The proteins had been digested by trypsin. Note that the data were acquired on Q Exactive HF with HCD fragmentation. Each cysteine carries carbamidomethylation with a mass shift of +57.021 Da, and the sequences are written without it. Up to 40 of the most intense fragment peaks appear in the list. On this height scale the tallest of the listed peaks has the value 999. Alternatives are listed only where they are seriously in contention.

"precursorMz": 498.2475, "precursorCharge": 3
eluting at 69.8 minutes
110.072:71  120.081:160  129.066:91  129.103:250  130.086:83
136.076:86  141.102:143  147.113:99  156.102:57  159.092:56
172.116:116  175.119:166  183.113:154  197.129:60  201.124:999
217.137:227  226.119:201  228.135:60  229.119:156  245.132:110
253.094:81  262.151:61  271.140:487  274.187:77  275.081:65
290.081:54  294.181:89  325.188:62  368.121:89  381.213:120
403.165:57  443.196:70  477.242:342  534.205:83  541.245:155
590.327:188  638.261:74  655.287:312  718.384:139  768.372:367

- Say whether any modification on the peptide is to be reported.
  No, none.

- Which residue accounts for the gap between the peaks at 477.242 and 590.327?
  Subtraction gives 113.085, which matches the residue mass of leucine or isoleucine (L/I) (113.084).

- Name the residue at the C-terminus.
  R = arginine.

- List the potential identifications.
  MIECIQQLSQSR (99%)

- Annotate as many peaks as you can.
  175.119 (y(1)+) | 217.137 (a(2)+) | 245.132 (b(2)+) | 262.151 (y(2)+) | 403.165 (int(IEC)) | 477.242 (y(4)+) | 534.205 (b(4)+) | 590.327 (y(5)+) | 718.384 (y(6)+)
Probably co-isolated: DLLNCSFK, charge 2, m/z 498.75; its peaks: 147.113 (y(1)+) | 229.119 (b(2)+) | 294.181 (y(2)+) | 381.213 (y(3)+) | 541.245 (y(4)+) | 655.287 (y(5)+) | 768.372 (y(6)+)